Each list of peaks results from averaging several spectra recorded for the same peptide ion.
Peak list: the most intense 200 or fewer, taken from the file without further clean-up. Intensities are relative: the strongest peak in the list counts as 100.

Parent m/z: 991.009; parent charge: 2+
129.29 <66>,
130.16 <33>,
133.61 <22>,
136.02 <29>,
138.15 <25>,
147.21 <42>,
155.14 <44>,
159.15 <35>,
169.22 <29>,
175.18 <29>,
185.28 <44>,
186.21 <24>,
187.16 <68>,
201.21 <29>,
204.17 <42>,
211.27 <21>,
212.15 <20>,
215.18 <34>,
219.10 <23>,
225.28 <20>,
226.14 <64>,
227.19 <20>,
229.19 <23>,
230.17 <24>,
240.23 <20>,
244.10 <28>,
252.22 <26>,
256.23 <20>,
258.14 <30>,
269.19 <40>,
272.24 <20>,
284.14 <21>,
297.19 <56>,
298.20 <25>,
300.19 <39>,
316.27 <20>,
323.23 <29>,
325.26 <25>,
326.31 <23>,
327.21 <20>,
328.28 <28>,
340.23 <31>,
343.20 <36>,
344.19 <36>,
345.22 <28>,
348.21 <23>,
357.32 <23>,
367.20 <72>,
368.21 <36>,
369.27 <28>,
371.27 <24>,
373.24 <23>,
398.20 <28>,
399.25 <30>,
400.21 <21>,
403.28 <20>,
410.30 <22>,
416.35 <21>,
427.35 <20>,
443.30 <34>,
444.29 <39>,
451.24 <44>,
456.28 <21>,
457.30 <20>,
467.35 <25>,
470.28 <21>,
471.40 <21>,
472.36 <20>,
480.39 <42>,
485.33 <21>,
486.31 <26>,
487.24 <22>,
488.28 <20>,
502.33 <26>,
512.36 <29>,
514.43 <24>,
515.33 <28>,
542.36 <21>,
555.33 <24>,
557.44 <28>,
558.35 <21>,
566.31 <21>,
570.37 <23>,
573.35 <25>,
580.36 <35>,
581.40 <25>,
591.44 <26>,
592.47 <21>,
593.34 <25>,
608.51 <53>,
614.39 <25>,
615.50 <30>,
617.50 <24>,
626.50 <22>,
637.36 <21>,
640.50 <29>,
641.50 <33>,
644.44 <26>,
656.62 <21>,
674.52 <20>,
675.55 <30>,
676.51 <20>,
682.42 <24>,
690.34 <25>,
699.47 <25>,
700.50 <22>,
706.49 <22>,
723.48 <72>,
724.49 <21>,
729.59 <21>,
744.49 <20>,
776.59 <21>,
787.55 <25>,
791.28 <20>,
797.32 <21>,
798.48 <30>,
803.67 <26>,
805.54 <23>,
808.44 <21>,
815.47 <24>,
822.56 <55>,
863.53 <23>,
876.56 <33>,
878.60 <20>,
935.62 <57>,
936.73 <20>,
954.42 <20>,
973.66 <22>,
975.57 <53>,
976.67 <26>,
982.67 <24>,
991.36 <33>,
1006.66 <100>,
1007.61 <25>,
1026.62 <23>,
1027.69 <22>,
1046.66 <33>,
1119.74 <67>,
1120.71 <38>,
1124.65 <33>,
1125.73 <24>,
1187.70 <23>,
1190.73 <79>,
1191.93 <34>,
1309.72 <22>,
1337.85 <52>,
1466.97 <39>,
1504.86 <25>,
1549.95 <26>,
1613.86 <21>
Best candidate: GPAAAM[+15.9949]EFALALVDQLYGK, probability 0.99
Mods: oxidation on M6; Calculated mass: 1980.0026 Da; Matched intensity: 30%; Residues the ladder does not order: G1-P2
Explained peaks: 147.21 y1, 204.17 y2, 367.20 y3, 480.39 y4, 608.51 y5, 723.48 y6, 822.56 y7, 935.62 y8, 1006.66 y9, 1119.74 y10, 1190.73 y11, 1337.85 y12, 1466.97 y13, 1613.86 y14, 878.60 y16++, 155.14 b2, 226.14 b3, 297.19 b4, 515.33 b6, 644.44 b7, 975.57 b10, 1046.66 b11, 129.29 y1-H2O, 591.44 y5-NH3, 805.54 y7-NH3, 724.49 y6 M+1, 936.73 y8 M+1, 976.67 b10 M+1, 1007.61 y9 M+1, 1120.71 y10 M+1

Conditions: The sample material stems from Zea mays. Spectra were acquired by HCD fragmentation. Expect fragment mass errors of up to 0.5 m/z.